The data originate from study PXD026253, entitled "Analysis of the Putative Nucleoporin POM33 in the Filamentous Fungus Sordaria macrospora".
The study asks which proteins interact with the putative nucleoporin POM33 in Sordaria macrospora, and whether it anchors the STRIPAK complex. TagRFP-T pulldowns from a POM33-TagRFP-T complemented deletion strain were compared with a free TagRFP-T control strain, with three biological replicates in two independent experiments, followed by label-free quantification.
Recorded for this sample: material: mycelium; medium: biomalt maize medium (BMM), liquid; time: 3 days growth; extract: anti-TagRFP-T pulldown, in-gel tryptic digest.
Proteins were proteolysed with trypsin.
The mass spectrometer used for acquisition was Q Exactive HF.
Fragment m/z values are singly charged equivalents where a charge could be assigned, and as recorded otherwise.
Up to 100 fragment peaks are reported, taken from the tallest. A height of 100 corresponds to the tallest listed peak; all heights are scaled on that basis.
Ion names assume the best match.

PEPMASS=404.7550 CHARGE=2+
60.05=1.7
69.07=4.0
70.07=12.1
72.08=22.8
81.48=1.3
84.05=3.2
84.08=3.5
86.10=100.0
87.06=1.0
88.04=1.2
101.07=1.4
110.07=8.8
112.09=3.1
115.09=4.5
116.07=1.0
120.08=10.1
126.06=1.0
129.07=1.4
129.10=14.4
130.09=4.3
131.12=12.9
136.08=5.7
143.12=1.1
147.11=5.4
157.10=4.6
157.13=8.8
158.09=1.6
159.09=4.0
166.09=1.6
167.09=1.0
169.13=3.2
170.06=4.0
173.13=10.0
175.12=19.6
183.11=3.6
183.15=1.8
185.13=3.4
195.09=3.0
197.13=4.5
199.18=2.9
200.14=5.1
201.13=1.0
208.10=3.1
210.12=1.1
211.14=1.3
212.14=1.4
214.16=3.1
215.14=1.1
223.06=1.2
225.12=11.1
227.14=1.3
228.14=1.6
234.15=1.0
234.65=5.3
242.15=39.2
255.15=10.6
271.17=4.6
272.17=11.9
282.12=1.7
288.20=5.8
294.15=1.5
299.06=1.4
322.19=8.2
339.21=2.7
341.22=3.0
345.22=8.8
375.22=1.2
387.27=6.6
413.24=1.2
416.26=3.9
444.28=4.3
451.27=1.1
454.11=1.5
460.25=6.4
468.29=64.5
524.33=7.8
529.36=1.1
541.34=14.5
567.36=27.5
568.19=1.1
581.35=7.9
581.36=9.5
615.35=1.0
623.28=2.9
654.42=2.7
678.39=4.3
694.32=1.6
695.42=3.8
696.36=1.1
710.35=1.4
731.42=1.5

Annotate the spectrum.
175.12: y1 +R, 272.17: y2 +P, 468.29: y4 +PV, 234.65: y4²⁺, 567.36: y5 +V, 695.42: y6 +Q, 242.15: b2 +IQ, 341.22: b3 +V, 158.09: y1-NH3, 255.15: y2-NH3, 451.27: y4-NH3, 678.39: y6-NH3, 225.12: b2-NH3, 214.16: a2, 169.13: int(VP-CO), 197.13: int(VP), 200.14: int(QV-CO), 228.14: int(QV), 70.07: imm P, 72.08: imm V, 84.05: imm Q-NH3, 86.10: imm L/I, 101.07: imm Q, 112.09: imm R-NH3

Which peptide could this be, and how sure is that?
  IQVPVPR: 0.98

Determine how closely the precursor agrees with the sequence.
We calculate m/z 404.7556, so the error is -1.5 ppm.